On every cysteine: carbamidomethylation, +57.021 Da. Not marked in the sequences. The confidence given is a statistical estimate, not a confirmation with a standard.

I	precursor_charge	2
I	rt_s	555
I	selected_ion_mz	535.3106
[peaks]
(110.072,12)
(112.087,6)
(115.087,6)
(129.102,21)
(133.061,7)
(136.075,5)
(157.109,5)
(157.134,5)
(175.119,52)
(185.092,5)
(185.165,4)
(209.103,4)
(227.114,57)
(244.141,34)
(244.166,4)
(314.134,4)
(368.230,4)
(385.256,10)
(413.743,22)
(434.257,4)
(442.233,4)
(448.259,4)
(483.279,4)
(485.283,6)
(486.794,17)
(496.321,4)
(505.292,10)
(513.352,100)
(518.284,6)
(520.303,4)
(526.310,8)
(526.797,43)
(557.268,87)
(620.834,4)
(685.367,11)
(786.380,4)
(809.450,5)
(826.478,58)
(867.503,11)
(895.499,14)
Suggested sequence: SRPTDKPLR
Chance of being right: 99%
Calculated mass: 1068.6040 Da; Error: +2.5 ppm; Cleavages seen: 4 of 8; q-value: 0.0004; Termini: one end was not made by the enzyme; Order taken from the database: S1-R2, P3-D5, P7-L8
Fragment ions: 112.087 [immonium R-NH3]; 157.109 [y1-H2O]; 175.119 [y1]; 227.114 [b2-NH3]; 244.141 [b2]; 314.134 [internal-PTD]; 368.230 [y3-NH3]; 385.256 [y3]; 413.743 [y7^2]; 483.279 [y8-NH3^2]; 496.321 [y4-NH3]; 513.352 [y4]; 526.797 [prec-NH3^2]; 557.268 [b5]; 685.367 [b6]; 809.450 [y7-NH3]; 826.478 [y7]; 867.503 [a8]; 895.499 [b8]

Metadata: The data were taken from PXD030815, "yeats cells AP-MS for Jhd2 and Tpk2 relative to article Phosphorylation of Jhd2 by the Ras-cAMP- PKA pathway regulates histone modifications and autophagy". Sample: Saccharomyces cerevisiae. The sample: material: affinity-purified protein complexes from cell lysate; medium: YPD rich medium; time: grown to OD600 1.0; extract: anti-FLAG or IgG bead affinity purification, on-bead trypsin digest. Cleaved with trypsin. Note that the data were acquired on Q Exactive HF with HCD fragmentation.